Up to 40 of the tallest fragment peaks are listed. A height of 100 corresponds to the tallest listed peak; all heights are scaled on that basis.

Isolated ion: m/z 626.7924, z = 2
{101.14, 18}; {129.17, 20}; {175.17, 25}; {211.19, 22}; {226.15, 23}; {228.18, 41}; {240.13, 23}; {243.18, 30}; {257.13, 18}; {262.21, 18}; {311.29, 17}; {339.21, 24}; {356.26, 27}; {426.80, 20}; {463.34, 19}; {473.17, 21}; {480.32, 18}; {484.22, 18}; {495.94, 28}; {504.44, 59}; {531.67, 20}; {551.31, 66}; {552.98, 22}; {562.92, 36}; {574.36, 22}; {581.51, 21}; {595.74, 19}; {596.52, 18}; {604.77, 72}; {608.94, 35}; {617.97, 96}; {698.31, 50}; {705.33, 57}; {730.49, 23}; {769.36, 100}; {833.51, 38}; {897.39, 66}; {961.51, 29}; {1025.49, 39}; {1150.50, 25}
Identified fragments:
175.17	y1 +R
262.21	y2 +S
480.32	y3 +W[+31.9898]
551.31	y4 +A
698.31	y5 +M[+15.9949]
769.36	y6 +A
897.39	y7 +Q
1025.49	y8 +Q
228.18	b2 +IN
356.26	b3 +Q
484.22	b4 +Q
504.44	y8-18^2
211.19	b2-17
339.21	b3-17
617.97	precursor-18^2
Suggested sequence: INQQAM[+15.9949]AW[+31.9898]SR
Confidence in the match: 0.90
Could also be: n/a
PTMs: oxidation on M6 and dioxidation on W8 | Chemical formula: C51H81N17O18S | Monoisotopic mass: 1251.5666 Da | Error: +2.9 ppm | Observed mass: 1251.570 Da | Residues the ladder does not order: I1-N2

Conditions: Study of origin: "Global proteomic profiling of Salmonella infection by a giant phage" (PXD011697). Species: Salmonella phage SPN3US. Sample conditions: material: cells; medium: M9CA medium with glucose. The protein sample was treated with trypsin for digestion. Spectra from Orbitrap Fusion Lumos. Fragment tolerance: 0.5 m/z.